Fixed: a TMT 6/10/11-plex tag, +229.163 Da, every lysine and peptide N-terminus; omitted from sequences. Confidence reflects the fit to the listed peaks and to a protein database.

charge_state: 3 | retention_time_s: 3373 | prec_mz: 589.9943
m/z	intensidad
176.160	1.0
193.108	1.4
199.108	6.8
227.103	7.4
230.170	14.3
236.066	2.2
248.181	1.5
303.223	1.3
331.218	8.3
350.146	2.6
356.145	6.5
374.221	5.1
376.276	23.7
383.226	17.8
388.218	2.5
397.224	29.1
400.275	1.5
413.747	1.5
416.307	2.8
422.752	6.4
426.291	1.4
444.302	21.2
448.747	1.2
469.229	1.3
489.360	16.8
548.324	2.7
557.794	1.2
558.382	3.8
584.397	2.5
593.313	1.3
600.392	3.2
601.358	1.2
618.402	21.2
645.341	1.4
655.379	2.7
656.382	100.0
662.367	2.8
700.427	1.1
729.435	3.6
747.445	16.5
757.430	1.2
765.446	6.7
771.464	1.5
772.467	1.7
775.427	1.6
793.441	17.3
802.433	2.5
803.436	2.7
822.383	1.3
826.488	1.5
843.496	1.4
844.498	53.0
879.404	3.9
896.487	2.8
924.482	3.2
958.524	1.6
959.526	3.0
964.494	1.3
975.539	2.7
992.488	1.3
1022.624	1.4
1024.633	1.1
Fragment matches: 376.28 (y1 +K), 489.36 (y2 +L), 618.40 (y3 +E), 747.45 (y4 +E), 844.50 (y5 +P), 422.75 (y5²⁺), 975.54 (y6 +M), 331.22 (b1 +T), 444.30 (b2 +L), 656.38 (b4 +PD), 793.44 (b5 +H), 397.22 (b5²⁺), 924.48 (b6 +M), 600.39 (y3-H2O), 729.44 (y4-H2O), 826.49 (y5-H2O), 413.75 (y5-H2O²⁺), 426.29 (b2-H2O), 775.43 (b5-H2O), 388.22 (b5-H2O²⁺), 303.22 (a1), 416.31 (a2), 765.45 (a5), 896.49 (a6), 199.11 (internal PE-CO), 227.10 (internal PE), 350.15 (internal PDH), 356.15 (internal PEE), 469.23 (internal PEEL), 230.17 (intact tag)
Best candidate: TLPDHMPEELK (confidence 0.99)
PTMs: only the fixed ones | Molecular formula: C73[13C]8H132N16[15N]2O23S | Calculated mass: 1766.9643 Da | Precursor mass error: -1.8 ppm | Share of listed intensity explained: 83% | Source protein: Nervana 3, isoform E (nrv3, M9PDX8) | Residues: 201-211 | Species: Drosophila melanogaster | Measured neutral mass: 1766.961 Da | Residues whose order the peaks leave open: P3-D4

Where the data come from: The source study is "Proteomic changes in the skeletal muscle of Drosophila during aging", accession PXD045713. The sample was prepared from Drosophila melanogaster. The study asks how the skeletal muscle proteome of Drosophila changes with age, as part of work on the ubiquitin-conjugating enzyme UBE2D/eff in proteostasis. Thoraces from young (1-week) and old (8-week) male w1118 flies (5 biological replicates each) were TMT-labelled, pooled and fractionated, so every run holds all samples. Experimental condition: run type: fraction series; strain: w1118; material: thorax (skeletal muscle), male; mixed conditions: age 1 week and 8 weeks; fraction: 11. Protease: trypsin. MS/MS on Orbitrap Fusion, fragmentation by HCD.